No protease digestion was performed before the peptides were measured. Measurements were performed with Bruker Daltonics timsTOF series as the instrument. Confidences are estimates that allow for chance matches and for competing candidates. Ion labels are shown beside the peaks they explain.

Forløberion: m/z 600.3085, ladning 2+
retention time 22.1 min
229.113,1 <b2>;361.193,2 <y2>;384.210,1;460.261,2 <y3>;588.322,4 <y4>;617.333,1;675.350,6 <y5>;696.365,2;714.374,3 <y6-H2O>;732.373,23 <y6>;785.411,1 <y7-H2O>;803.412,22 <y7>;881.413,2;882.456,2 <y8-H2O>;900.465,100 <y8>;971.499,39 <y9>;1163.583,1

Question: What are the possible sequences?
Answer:
1. EVAPAGSQVRW 99%

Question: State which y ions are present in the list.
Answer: y2, y3, y4, y5, y6, y7, y8 and y9.

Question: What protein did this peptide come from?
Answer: Obscurin-like protein 1 (OBSL1, O75147), residues 1104 to 1114.

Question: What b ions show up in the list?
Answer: b2.